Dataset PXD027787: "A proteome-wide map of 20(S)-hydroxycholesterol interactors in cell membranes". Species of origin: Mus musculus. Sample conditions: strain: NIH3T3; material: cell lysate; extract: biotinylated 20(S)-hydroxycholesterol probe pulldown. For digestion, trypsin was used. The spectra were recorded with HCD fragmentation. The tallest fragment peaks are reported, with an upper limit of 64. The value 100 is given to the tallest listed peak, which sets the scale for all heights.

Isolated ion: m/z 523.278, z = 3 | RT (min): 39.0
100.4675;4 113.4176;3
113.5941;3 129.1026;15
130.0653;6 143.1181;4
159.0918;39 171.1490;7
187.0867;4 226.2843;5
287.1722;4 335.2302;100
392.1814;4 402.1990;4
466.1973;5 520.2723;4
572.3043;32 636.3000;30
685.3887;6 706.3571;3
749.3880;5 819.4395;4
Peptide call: IKDYLWLGLDGM(ox)K (0.90)
Modifications: oxidation on M12
Elemental formula: C73H114N16O20S
Monoisotopic mass: 1566.8116 Da
Explained intensity: 52%
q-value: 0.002
From protein: Lanosterol synthase (Lss, Q8BLN5)
Position in protein: 366-378
Organism: Mus musculus
Neutral mass: 1566.812 Da
Order taken from the database: I1-Y4, L5-W6, G8-L9, D10-K13
Ions assigned: 129.1026 = y1-H2O, 159.0918 = W immonium, 287.1722 = y3-CH4SO, 392.1814 = internal DYL, 402.1990 = y4-CH4SO, 466.1973 = y4, 520.2723 = b4, 572.3043 = y6-CH4SO, 636.3000 = y6, 685.3887 = y7-CH4SO, 749.3880 = y7, 819.4395 = b6